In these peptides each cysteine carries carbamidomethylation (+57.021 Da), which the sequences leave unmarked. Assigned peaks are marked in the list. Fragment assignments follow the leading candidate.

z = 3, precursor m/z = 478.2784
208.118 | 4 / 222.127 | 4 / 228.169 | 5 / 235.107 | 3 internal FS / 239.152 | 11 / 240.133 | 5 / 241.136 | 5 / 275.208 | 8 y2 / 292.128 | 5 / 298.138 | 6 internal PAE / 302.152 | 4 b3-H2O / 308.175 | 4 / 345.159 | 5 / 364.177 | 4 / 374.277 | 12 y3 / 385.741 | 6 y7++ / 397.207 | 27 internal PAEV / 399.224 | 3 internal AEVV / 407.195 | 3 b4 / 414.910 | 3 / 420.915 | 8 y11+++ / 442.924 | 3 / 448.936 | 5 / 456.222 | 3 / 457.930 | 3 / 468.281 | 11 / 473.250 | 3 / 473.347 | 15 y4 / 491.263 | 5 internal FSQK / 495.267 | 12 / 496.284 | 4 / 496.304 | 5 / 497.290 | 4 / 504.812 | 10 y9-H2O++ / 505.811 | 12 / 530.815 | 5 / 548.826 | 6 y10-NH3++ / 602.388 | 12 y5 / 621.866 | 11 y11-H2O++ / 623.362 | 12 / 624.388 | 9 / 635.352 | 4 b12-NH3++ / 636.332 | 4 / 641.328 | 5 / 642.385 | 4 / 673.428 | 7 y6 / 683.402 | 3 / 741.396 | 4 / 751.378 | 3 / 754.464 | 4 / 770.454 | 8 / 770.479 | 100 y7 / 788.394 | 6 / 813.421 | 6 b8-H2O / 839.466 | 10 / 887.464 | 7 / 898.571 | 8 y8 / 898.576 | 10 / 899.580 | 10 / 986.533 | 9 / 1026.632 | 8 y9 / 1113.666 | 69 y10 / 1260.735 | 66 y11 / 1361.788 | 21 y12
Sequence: ATFSQKPAEVVKK [confident]
Modified residues: none | Elemental formula: C65H109N17O19 | Theoretical neutral mass: 1431.8086 Da | Protein: Large ribosomal subunit protein uL13 (rplM, Q57DW1) | Protein positions: 2-14 | Organism: Brucella abortus | Order not shown by the fragments: none

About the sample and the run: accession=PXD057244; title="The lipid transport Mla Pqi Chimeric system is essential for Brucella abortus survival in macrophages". Sample source (organism): Brucella abortus. Conditions of this sample: material: cell lysate; extract: Strep-tag affinity pull-down of MpcA (MagStrep XT beads). The digesting enzyme was trypsin. Recorded on timsTOF Pro.